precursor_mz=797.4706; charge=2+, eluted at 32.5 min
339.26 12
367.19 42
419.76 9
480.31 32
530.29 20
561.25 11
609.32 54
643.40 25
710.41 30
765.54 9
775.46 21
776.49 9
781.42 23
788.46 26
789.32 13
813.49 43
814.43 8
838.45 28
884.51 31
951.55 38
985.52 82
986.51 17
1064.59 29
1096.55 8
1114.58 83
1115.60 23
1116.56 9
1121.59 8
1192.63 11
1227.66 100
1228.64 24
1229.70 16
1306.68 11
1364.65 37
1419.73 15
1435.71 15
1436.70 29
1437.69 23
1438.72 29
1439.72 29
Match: [TMT6plex]-HLETAGILGANIR
Assignment confidence: 99%
PTMs: a TMT 6/10/11-plex tag on the N-terminus; Calculated mass: 1592.9201 Da; Mass error: +4.1 ppm; Explained intensity: 77%; Cleavages seen: 12 of 12; Protein: Hydroxyacid-oxoacid transhydrogenase, mitochondrial (Adhfe1, Q8R0N6); Organism: Mus musculus; Neutral mass: 1592.927 Da; Stretches of unproven order: none
Identified fragments: 339.26 is a(1), 367.19 is b(1), 419.76 is b(6)^2, 480.31 is b(2), 530.29 is y(5), 609.32 is b(3), 643.40 is y(6), 710.41 is b(4), 781.42 is b(5), 788.46 is precursor-18^2, 813.49 is y(8), 814.43 is y(8) M+1, 838.45 is b(6), 884.51 is y(9), 951.55 is b(7), 985.52 is y(10), 986.51 is y(10) M+1, 1064.59 is b(8), 1096.55 is y(11)-18, 1114.58 is y(11), 1115.60 is y(11) M+1, 1121.59 is b(9), 1192.63 is b(10), 1227.66 is y(12), 1228.64 is y(12) M+1, 1306.68 is b(11), 1419.73 is b(12)

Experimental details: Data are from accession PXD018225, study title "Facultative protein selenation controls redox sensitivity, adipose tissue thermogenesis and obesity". The sample comes from Mus musculus. Digestion enzyme: trypsin. The fragmentation method was CID, and the measurements were made on LTQ Orbitrap Velos. Fragments were measured at unit resolution, so match them within 0.5 m/z.